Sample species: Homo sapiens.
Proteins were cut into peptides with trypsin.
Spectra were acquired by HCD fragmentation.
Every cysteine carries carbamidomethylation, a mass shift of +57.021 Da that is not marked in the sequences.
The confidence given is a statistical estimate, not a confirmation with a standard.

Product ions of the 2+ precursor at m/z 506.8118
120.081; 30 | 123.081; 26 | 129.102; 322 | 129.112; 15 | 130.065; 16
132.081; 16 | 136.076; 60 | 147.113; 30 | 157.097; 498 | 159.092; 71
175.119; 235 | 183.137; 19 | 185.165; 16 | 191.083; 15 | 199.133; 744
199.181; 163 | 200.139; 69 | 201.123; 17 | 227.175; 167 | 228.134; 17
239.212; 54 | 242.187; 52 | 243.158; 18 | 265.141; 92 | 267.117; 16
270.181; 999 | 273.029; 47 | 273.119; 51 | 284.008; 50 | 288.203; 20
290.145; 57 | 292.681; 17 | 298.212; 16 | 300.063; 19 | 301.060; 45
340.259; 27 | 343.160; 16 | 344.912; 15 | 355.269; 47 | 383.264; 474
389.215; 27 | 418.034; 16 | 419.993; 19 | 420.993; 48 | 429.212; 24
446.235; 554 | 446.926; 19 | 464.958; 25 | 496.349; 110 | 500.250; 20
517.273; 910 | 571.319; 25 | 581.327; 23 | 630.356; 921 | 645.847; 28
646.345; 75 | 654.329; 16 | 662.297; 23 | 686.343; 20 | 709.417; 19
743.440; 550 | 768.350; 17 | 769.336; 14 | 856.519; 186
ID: (carb)-LLLLAGVDR (99%)
Mods: carbamylation on the N-terminus
Monoisotopic mass: 1011.6077 Da
Precursor mass error: +1.3 ppm
Stretches of unproven order: none
Matched peaks: a1 at 129.102 | b1 at 157.097 | y1 at 175.119 | LL-CO internal at 199.181 | LL internal at 227.175 | AGV internal at 228.134 | a2 at 242.187 | b2 at 270.181 | y2-NH3 at 273.119 | y2 at 290.145 | LLA internal at 298.212 | LLL internal at 340.259 | AGVD internal at 343.160 | a3 at 355.269 | b3 at 383.264 | y3 at 389.215 | y4-NH3 at 429.212 | y4 at 446.235 | b4 at 496.349 | y5-NH3 at 500.250 | y5 at 517.273 | y6 at 630.356 | y7 at 743.440 | y8 at 856.519